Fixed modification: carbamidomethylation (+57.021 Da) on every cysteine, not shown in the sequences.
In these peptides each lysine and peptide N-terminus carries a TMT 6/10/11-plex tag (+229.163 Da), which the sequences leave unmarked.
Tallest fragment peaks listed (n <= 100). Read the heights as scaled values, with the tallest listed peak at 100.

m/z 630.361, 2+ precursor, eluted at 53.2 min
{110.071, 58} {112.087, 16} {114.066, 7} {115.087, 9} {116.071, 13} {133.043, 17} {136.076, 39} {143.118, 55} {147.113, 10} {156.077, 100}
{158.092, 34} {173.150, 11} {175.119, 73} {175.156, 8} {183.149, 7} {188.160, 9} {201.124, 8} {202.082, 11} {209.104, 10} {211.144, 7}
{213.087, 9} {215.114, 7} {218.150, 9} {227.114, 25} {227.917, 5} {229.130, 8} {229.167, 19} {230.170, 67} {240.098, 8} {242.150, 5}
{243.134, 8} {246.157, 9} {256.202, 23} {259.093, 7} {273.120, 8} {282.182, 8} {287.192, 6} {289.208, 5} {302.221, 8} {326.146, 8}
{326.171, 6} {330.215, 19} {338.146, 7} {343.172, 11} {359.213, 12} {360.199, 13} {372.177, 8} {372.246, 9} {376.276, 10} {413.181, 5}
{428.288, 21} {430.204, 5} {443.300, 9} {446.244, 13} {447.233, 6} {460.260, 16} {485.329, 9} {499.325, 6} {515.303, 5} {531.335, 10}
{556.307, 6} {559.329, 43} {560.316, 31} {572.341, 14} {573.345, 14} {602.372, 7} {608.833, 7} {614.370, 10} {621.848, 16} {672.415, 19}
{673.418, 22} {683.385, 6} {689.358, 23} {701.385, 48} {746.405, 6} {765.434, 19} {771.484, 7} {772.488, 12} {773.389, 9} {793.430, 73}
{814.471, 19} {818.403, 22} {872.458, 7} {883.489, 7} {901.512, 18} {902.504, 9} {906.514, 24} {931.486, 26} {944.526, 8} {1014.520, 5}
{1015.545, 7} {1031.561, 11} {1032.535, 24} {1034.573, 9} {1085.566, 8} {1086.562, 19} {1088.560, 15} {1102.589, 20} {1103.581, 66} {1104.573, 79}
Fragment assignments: 175.119 y1, 360.199 y3, 701.385 y6, 814.471 y7, 446.244 b2, 559.329 b3, 672.415 b4, 771.484 b5, 158.092 y1-NH3, 215.114 y2-NH3, 343.172 y3-NH3, 683.385 y6-H2O, 289.208 a1, 531.335 a3, 621.848 parent-NH3++, 112.087 R-NH3 immonium, 230.170 intact tag
Likeliest peptide: SELLVEQGR (prob. 0.95)
Modified residues: only the fixed ones; Chemical formula: C51[13C]4H95N14[15N]O18; Calculated monoisotopic mass: 1258.7084 Da; Bonds covered: 6 of 8; Source protein: DNA repair protein RAD50 (RAD50, Q92878); Protein positions: 344-352; Protein's organism: Homo sapiens; Precursor neutral mass: 1258.707 Da

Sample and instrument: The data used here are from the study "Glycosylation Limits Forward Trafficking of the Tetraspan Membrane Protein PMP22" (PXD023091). Origin (species): Homo sapiens. Experimental condition: strain: HEK293; material: cell lysate; treatment: anti-myc co-immunoprecipitation (PMP22 bait); extract: anti-myc immunoprecipitate; method: TMT 6-plex, MudPIT LC-MS/MS. Proteins were digested with trypsin. For these spectra the fragmentation method was HCD.